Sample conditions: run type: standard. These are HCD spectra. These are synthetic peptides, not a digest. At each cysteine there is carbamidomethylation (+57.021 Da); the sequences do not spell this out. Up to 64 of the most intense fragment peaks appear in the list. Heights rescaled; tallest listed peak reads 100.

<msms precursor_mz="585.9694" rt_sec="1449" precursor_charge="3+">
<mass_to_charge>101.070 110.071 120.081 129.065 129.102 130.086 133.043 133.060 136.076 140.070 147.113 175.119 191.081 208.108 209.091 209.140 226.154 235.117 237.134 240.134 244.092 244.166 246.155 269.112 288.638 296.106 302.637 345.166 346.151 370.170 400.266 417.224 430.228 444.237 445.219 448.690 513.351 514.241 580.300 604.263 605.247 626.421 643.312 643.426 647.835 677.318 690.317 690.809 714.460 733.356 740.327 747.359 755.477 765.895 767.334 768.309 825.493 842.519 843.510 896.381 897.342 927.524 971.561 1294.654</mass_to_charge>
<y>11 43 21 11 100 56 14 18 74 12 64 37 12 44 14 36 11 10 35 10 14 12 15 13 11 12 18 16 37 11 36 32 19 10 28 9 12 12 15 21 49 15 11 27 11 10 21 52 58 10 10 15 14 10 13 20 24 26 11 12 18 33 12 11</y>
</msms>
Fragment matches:
- 147.113: y1
- 643.426: y5
- 714.460: y6
- 842.519: y7
- 971.561: y8
- 1294.654: y10
- 647.835: y10(2+)
- 765.895: y12(2+)
- 129.102: y1-18
- 130.086: y1-17
- 825.493: y7-17
- 208.108: b2-18
- 209.091: b2-17
- 345.166: b3-18
- 346.151: b3-17
- 444.237: b4-18
- 445.219: b4-17
- 604.263: b5-18
- 605.247: b5-17
- 302.637: b5-18(2+)
- 767.334: b6-18
- 768.309: b6-17
- 448.690: b7-18(2+)
- 690.317: b11-18(2+)
- 690.809: b11-17(2+)
- 101.070: a1
- 580.300: prec-17(3+)
- 209.140: int HV-28
- 235.117: int PH
- 237.134: int HV
- 110.071: Imm-H
- 133.043: Imm-C(cam)
- 136.076: Imm-Y
Best candidate: QPHVCYEQAQRLVK
P(correct): 0.99
Molecular formula: C76H122N24O22S | Precursor error: -1.3 ppm | Share of listed intensity explained: 67% | Residues the ladder does not order: Q1-P2, H3-V4, C5-Y6, Q10-V13